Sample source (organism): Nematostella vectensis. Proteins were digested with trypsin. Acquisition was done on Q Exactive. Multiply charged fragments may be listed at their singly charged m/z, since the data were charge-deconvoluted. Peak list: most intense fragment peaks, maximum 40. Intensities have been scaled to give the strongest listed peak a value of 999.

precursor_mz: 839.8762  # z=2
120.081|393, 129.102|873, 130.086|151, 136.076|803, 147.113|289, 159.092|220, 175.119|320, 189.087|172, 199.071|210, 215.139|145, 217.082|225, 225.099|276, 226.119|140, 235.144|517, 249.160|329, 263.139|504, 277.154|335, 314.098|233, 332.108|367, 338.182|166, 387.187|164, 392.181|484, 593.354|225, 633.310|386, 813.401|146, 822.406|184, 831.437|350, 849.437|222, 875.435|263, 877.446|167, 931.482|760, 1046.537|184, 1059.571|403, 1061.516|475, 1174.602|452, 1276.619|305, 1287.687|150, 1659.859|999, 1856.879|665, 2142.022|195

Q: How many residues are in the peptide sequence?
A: The peptide is 14 residues long.

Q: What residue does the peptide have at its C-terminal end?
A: That is lysine (K).

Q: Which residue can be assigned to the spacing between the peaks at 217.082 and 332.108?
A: The gap comes to 115.026. The residue that fits is aspartate (D), residue mass 115.027.

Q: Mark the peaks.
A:
* 147.113 = y1 +K
* 633.310 = y5
* 875.435 = y7 +EI
* 1061.516 = y8 +W
* 217.082 = b2 +DT
* 332.108 = b3 +D
* 129.102 = y1-H2O
* 130.086 = y1-NH3
* 387.187 = y3-H2O
* 199.071 = b2-H2O
* 314.098 = b3-H2O
* 189.087 = a2
* 159.092 = immonium W

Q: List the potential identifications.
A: DTDASQWEIEVEEK (high)

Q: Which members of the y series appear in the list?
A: y1, y5, y7 and y8.